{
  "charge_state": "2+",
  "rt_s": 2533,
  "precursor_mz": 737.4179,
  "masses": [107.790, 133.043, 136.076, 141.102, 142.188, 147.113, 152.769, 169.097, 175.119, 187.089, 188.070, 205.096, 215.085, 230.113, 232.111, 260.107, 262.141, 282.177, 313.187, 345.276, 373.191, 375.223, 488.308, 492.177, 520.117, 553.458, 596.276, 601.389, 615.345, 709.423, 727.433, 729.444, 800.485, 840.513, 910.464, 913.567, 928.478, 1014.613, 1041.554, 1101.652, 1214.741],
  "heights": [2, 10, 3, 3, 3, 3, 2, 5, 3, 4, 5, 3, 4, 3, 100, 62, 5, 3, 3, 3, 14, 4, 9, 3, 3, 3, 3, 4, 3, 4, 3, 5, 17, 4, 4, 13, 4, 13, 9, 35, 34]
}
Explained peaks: y1 (147.113); y2 (262.141); y3 (375.223); y4 (488.308); y5 (601.389); y6 (729.444); y7 (800.485); y8 (913.567); y9 (1014.613); y10 (1101.652); y11 (1214.741); b2 (260.107); b3 (373.191); a1 (133.043); a2 (232.111); internal LAQ (313.187)
Potential peptides:
  C(cam)VLSTLAQLLLDK, 99%
Modifications: carbamidomethylation on C1
Precursor mass error: -4.1 ppm
Bond coverage: 11 of 12
Source protein: Midasin (MDN1, Q9NU22)
Taxon: Homo sapiens
Measured neutral mass: 1472.821 Da

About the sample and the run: organism=Homo sapiens. Conditions of this sample: run type: fraction series; strain: Hep3B; material: cells; health: hepatocellular carcinoma; method: Q Exactive, data-dependent LC-MS/MS; fraction: fraction 22. Fragmented using HCD.